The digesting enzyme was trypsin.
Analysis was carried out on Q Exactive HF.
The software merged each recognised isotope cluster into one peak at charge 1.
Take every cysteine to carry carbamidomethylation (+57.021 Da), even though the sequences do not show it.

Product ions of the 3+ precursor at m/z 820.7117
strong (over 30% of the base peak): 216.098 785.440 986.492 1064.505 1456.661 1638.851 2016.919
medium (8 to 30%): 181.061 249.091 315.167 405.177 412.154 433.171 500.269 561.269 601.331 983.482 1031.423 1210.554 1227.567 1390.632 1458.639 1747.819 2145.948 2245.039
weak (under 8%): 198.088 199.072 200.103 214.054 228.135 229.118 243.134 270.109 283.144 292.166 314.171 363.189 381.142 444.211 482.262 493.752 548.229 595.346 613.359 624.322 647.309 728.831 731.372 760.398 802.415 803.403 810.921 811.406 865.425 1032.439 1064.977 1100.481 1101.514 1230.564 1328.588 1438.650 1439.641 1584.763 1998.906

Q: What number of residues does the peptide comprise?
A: It has 21 residues.

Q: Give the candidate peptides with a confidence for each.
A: SQVEPGDYKPEEDPEIFHSEK, 99%

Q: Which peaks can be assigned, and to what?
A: [(363.189, "y3"), (647.309, "y5"), (760.398, "y6"), (986.492, "y8"), (493.752, "y8++"), (1456.661, "y12"), (728.831, "y12++"), (1584.763, "y13"), (1747.819, "y14"), (2016.919, "y17"), (2145.948, "y18"), (2245.039, "y19"), (216.098, "b2"), (315.167, "b3"), (444.211, "b4"), (1101.514, "b10"), (1230.564, "b11"), (1438.650, "y12-H2O"), (1439.641, "y12-NH3"), (1998.906, "y17-H2O"), (1064.977, "y18-NH3++"), (198.088, "b2-H2O"), (199.072, "b2-NH3"), (228.135, "int. QV"), (229.118, "int. VE"), (243.134, "int. EI"), (270.109, "int. PGD"), (292.166, "int. YK"), (433.171, "int. PGDY"), (561.269, "int. PGDYK")]

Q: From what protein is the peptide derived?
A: Phosphatidylinositol transfer protein beta isoform (pitpnb, F1QRW4), residues 147 to 167.

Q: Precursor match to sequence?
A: The expected m/z is 820.7116, making the error +0.2 ppm.

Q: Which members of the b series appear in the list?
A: b2, b3, b4, b10 and b11.